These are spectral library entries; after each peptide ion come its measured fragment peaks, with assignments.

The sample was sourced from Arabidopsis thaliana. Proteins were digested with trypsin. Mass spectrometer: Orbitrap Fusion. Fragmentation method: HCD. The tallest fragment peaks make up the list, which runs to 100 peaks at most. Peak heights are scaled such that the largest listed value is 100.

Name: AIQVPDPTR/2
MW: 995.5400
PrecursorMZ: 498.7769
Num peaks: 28
86.096 30 L/I immonium
86.102 9
100.112 24
101.071 25 Q immonium
103.059 10
120.081 15
127.086 36
129.089 11
155.081 17
157.133 60 a2
158.145 11
181.622 22
181.640 18
183.115 10
200.140 14 QV-CO internal
225.092 10
227.677 10
228.134 12 QV internal
238.469 11
313.188 53 b3
373.220 100 y3
414.192 11
488.795 11
585.299 88 y5
684.366 29 y6
812.428 19 y7
842.427 24
920.415 13
Posterior probability: 98%

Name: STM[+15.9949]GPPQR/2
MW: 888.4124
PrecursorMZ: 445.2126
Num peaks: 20
84.237 14
87.302 16
114.349 15
129.102 16
134.881 15
169.993 15
175.119 19 y1
181.624 48
181.641 20
189.087 22 b2
200.136 16
265.999 17
319.174 36
400.231 27 y3
497.282 54 y4
554.304 100 y5
619.692 17
637.335 22
701.336 18 y6
846.374 18
Posterior probability: 99%

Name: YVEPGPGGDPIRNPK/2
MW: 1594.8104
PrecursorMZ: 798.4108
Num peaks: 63
127.086 1 PG-CO internal
129.102 1 y1-H2O
136.075 8 Y immonium
147.111 1 y1
155.081 2 PG internal
181.630 3
209.092 2
226.155 1 y2-H2O
235.143 24 a2
244.164 6 y2
263.138 16 b2
284.123 1 EPG internal
309.156 1 PGPG internal
327.130 5 PGGD internal
358.208 2 y3
362.729 2
367.246 1 PIR internal
384.149 5
392.181 4 b3
481.203 15 PGPGGD internal
499.279 1
514.310 2 y4
517.271 1 y10-NH3^2
525.787 21 y10^2
538.778 3
554.298 13 y11^2
592.231 1
593.817 3 y12-H2O^2
594.311 3 y12-NH3^2
596.347 3
602.823 100 y12^2
602.939 2
610.242 1
658.339 23 y13-H2O^2
667.345 7 y13^2
697.398 9
706.437 2
707.419 4 y6-NH3
716.883 1 y14^2
724.444 44 y6
726.426 2
753.422 2
754.424 10
770.449 19
780.431 4
807.411 1
839.473 3 y7
864.422 1
872.382 2 b9
896.492 2 y8
953.515 4 y9
961.483 4
1050.566 9 y10
1072.500 2
1076.552 1
1090.548 1
1107.586 9 y11
1187.619 1 y12-NH3
1204.640 31 y12
1238.613 2 b12
1315.672 1 y13-H2O
1333.675 5 y13
1352.662 2 b13
Posterior probability: 99%

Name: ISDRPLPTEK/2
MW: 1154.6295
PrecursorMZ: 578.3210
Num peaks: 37
84.080 28 K-NH3 immonium
86.096 44 L/I immonium
94.716 9
97.961 11
113.859 11
114.241 11
128.151 12
129.101 41 y1-H2O
130.086 23 y1-NH3
147.112 59 y1
159.113 21
181.627 57
191.527 14
196.892 16
258.144 34 y2-H2O
264.867 16
276.155 26 y2
303.381 18
311.442 17
343.685 15
353.544 18
420.750 43 y7^2
448.251 22
449.254 26
472.246 28 b4
474.255 40 y4
569.312 100 b5
654.392 38 a6
682.386 83 b6
852.490 19 a8
862.490 20 b8-H2O
880.497 40 b8
926.856 19
949.156 21
969.448 25
1009.536 63 b9
1042.546 35 y9
Posterior probability: 99%

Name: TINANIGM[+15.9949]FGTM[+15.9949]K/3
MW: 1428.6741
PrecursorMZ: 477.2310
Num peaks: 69
93.105 2
101.071 7
102.418 2
109.770 3
120.080 19 F immonium
124.039 3
129.102 7 y1-H2O
136.076 4
141.065 5
142.122 4
143.118 5
147.075 5
147.112 6 y1
157.133 14
158.092 13
181.622 10
185.128 18
186.087 22
187.144 100 a2
188.036 4
200.139 8
209.715 4
215.139 13 b2
228.133 5
230.149 5 y2-CH4SO
255.143 3
257.635 5
272.139 3
272.173 11
283.101 5
294.149 7 y2
300.130 15 NAN internal
329.182 11 b3
336.147 12
353.201 4
359.982 4
369.225 11
370.226 14
388.222 9
400.221 8 b4
440.261 16
441.264 16
452.216 18 y4
469.238 5
472.275 4
496.251 5 b5-H2O
497.220 5
514.265 12 b5
535.288 20 y5-CH4SO
539.331 10
540.332 14
581.276 6 y5-H2O
582.245 4
599.286 21 y5
611.351 5
618.326 8
654.357 8
655.361 21
671.291 4
675.347 12
682.324 10 y6-CH4SO
739.346 21 y7-CH4SO
768.445 17
803.341 18 y7
839.478 10
840.484 12
966.475 6 y9-CH4SO
1030.468 5 y9
1238.811 6
Posterior probability: 99%

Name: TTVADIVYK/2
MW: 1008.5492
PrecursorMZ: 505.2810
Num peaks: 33
86.096 35 L/I immonium
94.658 17
102.055 23
112.076 16
120.081 31
129.102 48 y1-H2O
130.086 100 y1-NH3
136.075 71 Y immonium
147.113 33 y1
157.097 23
173.128 25
175.107 83 a2
181.633 48
185.092 54 b2-H2O
191.227 20
203.103 72 b2
262.140 29
293.862 15
300.157 29 ADI internal
310.176 66 y2
399.227 36 VADI internal
409.246 30 y3
470.192 17
474.102 20
474.267 27
488.308 24
522.331 32 y4
635.387 19
637.356 38 y5
680.098 21
708.392 97 y6
758.232 17
807.462 92 y7
Posterior probability: 99%